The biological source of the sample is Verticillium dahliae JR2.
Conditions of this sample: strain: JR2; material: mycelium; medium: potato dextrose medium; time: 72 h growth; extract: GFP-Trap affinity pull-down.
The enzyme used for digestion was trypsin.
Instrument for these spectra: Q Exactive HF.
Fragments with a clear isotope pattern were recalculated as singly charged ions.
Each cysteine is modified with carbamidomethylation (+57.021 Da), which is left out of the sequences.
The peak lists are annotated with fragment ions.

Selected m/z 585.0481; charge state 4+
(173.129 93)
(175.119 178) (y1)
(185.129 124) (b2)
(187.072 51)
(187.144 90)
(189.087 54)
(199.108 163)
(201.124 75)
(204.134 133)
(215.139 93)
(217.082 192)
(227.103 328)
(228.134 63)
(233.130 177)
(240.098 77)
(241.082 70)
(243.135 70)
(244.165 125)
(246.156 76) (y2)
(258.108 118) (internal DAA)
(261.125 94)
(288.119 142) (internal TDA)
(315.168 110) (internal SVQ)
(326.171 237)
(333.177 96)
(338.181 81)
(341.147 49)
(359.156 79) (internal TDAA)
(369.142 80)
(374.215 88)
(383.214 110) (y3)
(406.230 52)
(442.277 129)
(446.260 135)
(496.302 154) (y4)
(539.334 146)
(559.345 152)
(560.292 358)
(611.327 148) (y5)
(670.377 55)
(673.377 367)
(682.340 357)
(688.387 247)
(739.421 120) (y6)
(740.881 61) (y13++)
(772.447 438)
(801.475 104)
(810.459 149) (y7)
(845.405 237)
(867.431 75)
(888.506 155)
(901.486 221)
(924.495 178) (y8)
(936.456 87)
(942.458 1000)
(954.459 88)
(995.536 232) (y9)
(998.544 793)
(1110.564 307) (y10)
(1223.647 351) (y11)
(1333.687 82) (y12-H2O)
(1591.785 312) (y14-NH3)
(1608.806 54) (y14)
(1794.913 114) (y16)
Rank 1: AITDAASVQEQLDANAKDIHAR (confidence 0.99)
Mods: none; Theoretical neutral mass: 2336.1721 Da; Error: -3.7 ppm; Matched intensity: 29%; Backbone bonds with an ion: 15 of 21; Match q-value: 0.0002; Organism: Verticillium dahliae; Precursor neutral mass: 2336.163 Da; Order not shown by the fragments: A1-I2, T3-A6, S7-V8, E10-Q11